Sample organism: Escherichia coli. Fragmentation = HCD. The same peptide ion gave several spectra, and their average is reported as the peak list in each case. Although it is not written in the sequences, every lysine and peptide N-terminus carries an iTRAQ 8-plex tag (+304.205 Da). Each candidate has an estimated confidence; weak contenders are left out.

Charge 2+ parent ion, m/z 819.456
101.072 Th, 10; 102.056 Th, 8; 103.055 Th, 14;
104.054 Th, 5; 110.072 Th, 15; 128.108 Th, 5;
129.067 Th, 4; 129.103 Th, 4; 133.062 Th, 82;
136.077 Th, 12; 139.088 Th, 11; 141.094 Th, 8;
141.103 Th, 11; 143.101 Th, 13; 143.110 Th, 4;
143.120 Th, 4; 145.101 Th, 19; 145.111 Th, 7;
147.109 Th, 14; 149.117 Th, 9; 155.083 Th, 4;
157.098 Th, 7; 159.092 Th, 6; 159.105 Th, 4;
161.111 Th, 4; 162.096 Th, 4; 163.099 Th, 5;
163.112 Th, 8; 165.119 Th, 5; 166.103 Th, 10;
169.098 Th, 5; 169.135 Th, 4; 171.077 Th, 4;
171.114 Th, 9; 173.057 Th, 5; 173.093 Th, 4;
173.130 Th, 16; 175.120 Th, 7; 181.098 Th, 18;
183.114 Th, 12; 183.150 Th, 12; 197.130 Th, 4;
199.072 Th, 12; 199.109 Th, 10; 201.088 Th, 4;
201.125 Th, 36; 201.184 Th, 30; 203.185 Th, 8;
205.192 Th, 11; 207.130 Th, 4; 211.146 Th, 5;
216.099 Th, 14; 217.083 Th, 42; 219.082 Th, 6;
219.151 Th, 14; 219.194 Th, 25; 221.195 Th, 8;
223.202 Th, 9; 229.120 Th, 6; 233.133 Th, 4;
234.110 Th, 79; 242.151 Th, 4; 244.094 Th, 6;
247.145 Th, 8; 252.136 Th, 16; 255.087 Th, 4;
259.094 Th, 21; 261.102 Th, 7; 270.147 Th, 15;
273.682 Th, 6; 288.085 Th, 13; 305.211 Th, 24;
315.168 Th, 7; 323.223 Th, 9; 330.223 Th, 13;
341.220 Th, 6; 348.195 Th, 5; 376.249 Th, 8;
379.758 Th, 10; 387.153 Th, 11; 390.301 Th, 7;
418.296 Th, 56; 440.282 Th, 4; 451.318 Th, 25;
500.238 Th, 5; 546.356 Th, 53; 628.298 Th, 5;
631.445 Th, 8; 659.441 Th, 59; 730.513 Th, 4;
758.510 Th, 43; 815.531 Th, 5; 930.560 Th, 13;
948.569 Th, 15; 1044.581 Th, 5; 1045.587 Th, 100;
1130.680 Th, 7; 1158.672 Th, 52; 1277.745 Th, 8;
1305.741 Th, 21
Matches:
1) IQLVGDDLFVTN [99%]
Molecular formula: C67[13C]7H120N17[15N]O23 | Calculated monoisotopic mass: 1636.8979 Da | Source protein: Enolase (eno, P0A6P9) | Taxon: Escherichia coli | Order taken from the database: none
Peaks accounted for:
101.072: immonium Q
129.103: int VG-CO
133.062: y1
157.098: int VG
173.057: int GD
173.130: int VT-CO
183.114: int VT-H2O
201.125: int VT
216.099: y2-H2O
217.083: y2-NH3
219.151: int FV-CO
229.120: int DL
234.110: y2
242.151: int QL
247.145: int FV
288.085: int GDD
305.211: whole tag
315.168: y3-H2O
341.220: int QLV
348.195: int FVT
387.153: int VGDD
390.301: a1
418.296: b1
546.356: b2
631.445: a3
659.441: b3
730.513: a4
758.510: b4
815.531: b5
930.560: b6
1045.587: b7
1130.680: a8
1158.672: b8
1277.745: a9
1305.741: b9